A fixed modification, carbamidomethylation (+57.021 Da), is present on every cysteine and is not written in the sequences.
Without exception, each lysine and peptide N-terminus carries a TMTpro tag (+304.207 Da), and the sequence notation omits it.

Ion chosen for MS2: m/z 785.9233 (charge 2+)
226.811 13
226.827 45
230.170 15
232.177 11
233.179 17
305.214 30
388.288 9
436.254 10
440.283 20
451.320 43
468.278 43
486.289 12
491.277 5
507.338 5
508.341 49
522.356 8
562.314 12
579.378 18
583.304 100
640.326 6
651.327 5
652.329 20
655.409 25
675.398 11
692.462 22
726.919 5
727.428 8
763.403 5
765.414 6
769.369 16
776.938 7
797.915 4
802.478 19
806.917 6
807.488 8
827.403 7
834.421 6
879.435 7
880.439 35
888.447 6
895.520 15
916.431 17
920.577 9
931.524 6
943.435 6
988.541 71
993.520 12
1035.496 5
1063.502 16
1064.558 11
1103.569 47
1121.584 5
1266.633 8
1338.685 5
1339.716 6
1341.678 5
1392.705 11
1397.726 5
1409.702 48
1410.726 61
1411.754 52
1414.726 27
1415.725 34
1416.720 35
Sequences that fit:
- YN[Deamidated]GEFFGK (prob. 0.99)
Modifications: deamidation on N2; Chemical formula: C62[13C]14H109N11[15N]4O20; Explained intensity: 42%; Bond coverage: 7 of 7; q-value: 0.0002; From protein: Fumarylacetoacetate hydrolase family protein (Bd0294, Q6MR07); Protein positions: 225-232; Species: Bdellovibrio bacteriovorus
Peak annotations:
305.214	intact tag
440.283	a1
451.320	y1
468.278	b1
508.341	y2
583.304	b2
640.326	b3
655.409	y3
769.369	b4
802.478	y4
888.447	a5
916.431	b5
931.524	y5
988.541	y6
1063.502	b6
1103.569	y7

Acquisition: Proteins were digested with trypsin. Recorded on Orbitrap Fusion Lumos.